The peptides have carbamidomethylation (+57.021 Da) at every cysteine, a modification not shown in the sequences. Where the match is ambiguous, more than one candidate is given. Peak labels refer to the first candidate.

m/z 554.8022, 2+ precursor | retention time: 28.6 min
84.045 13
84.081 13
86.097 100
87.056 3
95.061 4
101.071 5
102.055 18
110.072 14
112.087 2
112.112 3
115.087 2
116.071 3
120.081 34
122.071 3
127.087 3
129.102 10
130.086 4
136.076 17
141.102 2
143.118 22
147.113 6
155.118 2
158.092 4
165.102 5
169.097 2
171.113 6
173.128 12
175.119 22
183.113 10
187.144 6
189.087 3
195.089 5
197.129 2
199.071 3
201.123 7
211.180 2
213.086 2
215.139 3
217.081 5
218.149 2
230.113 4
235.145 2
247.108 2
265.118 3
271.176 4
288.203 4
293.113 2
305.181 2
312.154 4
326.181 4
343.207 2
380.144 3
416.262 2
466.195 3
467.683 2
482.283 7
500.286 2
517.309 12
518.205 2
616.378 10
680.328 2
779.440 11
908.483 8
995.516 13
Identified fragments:
y1 175.119
y2 288.203
y3 416.262
y4 517.309
y5 616.378
y6 779.440
y7 908.483
y8 995.516
b2 201.123
y1-NH3 158.092
y2-NH3 271.176
y4-NH3 500.286
b2-H2O 183.113
b3-H2O 312.154
a2 173.128
int. SE-CO 189.087
int. SE-H2O 199.071
int. SE 217.081
int. TQ 230.113
int. EY-CO 265.118
int. EY 293.113
int. SEY 380.144
imm E-H2O 84.045
imm L/I 86.097
imm Q 101.071
imm E 102.055
imm R-NH3 112.087
imm Y 136.076
Sequences that fit:
1) ISEYVTQLR, near certain, 99%
Modifications: none | Calculated monoisotopic mass: 1107.5924 Da | Precursor error: -2.3 ppm | Share of listed intensity explained: 61% | Precursor neutral mass: 1107.590 Da

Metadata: Proteins were subjected to digestion with trypsin. Fragmentation method: HCD.